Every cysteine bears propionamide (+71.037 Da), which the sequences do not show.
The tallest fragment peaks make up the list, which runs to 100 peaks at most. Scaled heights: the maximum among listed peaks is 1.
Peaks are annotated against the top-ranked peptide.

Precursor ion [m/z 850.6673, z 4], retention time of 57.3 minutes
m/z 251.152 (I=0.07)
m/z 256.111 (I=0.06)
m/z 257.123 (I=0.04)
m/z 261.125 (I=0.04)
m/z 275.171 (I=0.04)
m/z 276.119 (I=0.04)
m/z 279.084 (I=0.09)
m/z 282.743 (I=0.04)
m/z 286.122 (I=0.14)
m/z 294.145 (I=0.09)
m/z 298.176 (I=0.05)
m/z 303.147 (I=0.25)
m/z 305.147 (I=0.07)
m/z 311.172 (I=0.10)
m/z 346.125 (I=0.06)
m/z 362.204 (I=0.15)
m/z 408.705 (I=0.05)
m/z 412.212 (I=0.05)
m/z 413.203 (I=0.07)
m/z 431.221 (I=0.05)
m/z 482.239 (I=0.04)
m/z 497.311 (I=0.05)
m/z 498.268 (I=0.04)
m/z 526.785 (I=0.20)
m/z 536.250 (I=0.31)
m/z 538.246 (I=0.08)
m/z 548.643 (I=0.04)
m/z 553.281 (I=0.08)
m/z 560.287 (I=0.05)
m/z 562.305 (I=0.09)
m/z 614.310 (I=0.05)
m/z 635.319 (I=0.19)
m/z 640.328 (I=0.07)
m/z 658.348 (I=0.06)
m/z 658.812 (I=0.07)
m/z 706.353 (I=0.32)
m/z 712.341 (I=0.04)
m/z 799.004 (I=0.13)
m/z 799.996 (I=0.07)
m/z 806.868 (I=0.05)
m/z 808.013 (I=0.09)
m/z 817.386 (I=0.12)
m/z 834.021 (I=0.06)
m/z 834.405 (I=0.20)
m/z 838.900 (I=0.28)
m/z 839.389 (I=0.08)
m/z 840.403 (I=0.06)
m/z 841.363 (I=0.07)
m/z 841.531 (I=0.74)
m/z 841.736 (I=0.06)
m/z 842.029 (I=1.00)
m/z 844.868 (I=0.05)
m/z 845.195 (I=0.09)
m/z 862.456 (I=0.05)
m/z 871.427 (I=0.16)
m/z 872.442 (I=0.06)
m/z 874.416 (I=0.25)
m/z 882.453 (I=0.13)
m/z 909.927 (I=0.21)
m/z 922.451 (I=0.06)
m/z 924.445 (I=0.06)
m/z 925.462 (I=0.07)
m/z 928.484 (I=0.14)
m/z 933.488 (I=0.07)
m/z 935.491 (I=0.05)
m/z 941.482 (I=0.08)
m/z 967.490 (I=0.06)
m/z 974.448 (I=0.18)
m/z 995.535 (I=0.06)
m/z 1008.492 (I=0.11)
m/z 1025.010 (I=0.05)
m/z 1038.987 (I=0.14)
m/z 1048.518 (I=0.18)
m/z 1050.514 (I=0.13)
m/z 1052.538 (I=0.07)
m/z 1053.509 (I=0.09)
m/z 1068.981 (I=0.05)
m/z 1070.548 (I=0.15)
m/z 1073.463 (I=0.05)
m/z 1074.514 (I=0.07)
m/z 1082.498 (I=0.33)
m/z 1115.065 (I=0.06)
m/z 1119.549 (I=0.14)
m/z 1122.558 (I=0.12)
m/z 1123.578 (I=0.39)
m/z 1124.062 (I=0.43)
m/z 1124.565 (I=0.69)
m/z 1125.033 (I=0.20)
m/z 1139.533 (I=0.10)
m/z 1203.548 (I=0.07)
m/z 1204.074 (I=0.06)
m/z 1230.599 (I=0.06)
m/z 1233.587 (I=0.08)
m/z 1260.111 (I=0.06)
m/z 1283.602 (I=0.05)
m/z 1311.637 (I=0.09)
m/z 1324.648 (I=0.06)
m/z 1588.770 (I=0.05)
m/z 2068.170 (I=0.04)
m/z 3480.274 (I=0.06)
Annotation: b11 = 1123.578, y19(2+) = 1082.498, y14(2+) = 838.900, y15(2+) = 874.416, y16(2+) = 909.927, y17(2+) = 974.448, y18(2+) = 1038.987, b8 = 882.453, b6 = 640.328, b9 = 995.535, b3 = 298.176
Proposed sequence: TPVVQDLELGALSEEAAGGDEDREKEILMER
Probability: 90%
Modified residues: none; Monoisotopic mass: 3398.6511 Da; Mass error: -3.2 ppm; Matched intensity: 17%; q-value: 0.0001; Source protein: Unconventional myosin-IXb (Myo9b, Q9QY06); Position in protein: 1896-1926
Probably mixed in: CKPVNTFVHESLADVQAVCSQK/3 at m/z 849.08, with y2 = 275.171, b2 = 303.147, y3 = 362.204, y4 = 536.250, y5 = 635.319, y6 = 706.353, y7 = 834.405, y10 = 1119.549

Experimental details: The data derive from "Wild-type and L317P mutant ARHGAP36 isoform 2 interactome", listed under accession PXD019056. The sample was sourced from Mus musculus. Experimental condition: strain: NIH-3T3; material: fibroblast cells; treatment: retroviral transduction of ARHGAP36-LAP; time: 24 hours after transduction; medium: DMEM with 10% calf serum; extract: LAP tandem affinity purification (anti-GFP and S-protein beads), on-bead digest. Digestion of the proteins employed trypsin.